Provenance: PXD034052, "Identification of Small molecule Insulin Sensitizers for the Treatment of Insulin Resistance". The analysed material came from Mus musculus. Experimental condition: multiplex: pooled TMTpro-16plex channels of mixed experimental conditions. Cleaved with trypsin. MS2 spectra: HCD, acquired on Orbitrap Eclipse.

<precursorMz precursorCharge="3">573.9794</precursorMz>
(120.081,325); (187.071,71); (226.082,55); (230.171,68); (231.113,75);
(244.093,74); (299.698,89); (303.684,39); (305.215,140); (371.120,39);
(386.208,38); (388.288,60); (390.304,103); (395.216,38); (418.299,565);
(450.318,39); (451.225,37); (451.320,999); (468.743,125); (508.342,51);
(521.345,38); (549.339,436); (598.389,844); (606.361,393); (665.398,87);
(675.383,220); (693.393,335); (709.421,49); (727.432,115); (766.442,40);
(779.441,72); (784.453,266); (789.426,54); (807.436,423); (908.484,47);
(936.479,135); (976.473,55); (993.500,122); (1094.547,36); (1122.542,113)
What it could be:
  [TMTpro]-LMGSNEGEFK[TMTpro], probability 0.99
Theoretical neutral mass: 1718.9159 Da
Precursor error: +0.3 ppm
Explained intensity: 91%
Source protein: Collagen alpha-1(III) chain (Col3a1, P08121)
Residues: 1390-1399
Neutral mass: 1718.916 Da
Residues whose order the peaks leave open: none
Assignments:
120.081: immonium F
187.071: internal EG
226.082: internal NE-18
244.093: internal NE
299.698: y2(2+)
305.215: whole tag
390.304: a1
418.299: b1
451.320: y1
521.345: a2
549.339: b2
598.389: y2
606.361: b3
665.398: a4
675.383: b4-18
693.393: b4
709.421: y3-18
727.432: y3
766.442: y4-18
779.441: a5
784.453: y4
789.426: b5-18
807.436: b5
908.484: a6
936.479: b6
976.473: b7-17
993.500: b7
1094.547: a8
1122.542: b8